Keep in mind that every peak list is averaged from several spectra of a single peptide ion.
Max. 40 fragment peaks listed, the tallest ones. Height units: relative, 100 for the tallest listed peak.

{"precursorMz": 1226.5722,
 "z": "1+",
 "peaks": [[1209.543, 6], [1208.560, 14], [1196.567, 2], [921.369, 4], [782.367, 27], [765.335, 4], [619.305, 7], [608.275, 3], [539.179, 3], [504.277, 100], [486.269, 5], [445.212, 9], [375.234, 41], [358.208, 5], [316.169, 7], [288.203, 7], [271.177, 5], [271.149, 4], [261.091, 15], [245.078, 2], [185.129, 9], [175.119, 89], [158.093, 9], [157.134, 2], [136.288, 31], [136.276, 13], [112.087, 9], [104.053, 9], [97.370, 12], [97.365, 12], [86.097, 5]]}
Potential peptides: {"ALMEYDESLR": "high"}
Modified residues: none
Chemical formula: C52H83N13O19S
Calculated monoisotopic mass: 1225.5649 Da
Explained intensity: 80%
From protein: Small ribosomal subunit protein uS9 (rpsI, P0A7X3)
Location: 86-95
Order not shown by the fragments: A1-L2
Annotation: immonium L/I (86.097); immonium M (104.053); immonium R-NH3 (112.087); a2 (157.134); y1 (175.119); b2 (185.129); internal DE (245.078); internal ME (261.091); y2 (288.203); b3 (316.169); y3 (375.234); b4 (445.212); y4-H2O (486.269); y4 (504.277); internal MEYD (539.179); b5 (608.275); y5 (619.305); y6-NH3 (765.335); y6 (782.367); b8-H2O (921.369); prec-H2O (1208.560); prec-NH3 (1209.543)

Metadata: The sample comes from Escherichia coli. These are HCD spectra.